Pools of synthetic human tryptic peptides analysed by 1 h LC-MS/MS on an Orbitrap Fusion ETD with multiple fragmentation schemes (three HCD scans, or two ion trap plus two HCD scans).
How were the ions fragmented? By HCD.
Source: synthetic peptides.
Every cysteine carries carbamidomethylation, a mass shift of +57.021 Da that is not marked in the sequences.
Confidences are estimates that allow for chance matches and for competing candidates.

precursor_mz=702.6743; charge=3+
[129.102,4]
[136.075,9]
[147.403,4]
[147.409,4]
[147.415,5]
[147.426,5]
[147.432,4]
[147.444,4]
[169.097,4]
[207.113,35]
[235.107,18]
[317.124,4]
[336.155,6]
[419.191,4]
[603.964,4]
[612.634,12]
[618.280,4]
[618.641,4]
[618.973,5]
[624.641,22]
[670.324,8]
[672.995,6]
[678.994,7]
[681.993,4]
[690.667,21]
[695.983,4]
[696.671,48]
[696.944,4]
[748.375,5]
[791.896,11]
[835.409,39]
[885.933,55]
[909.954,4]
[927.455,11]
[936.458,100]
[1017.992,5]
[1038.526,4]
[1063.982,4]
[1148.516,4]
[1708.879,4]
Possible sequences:
* AYTTSSNLTEHKTTHTGEK | fairly high, 90%
Mods: none
Formula: C88H140N26O34
Error: -0.7 ppm
Intensity explained: 75%
Bonds covered: 7 of 18
Neutral mass: 2105.001 Da
Ion assignments: y9 at 1038.53; y13++ at 748.38; y14++ at 791.90; y15++ at 835.41; y16++ at 885.93; y17++ at 936.46; y17+++ at 624.64; y18++ at 1017.99; y18+++ at 678.99; b2 at 235.11; b3 at 336.16; y1-H2O at 129.10; y17-H2O++ at 927.46; b4-H2O at 419.19; a2 at 207.11; precursor-H2O+++ at 696.67; immonium Y at 136.08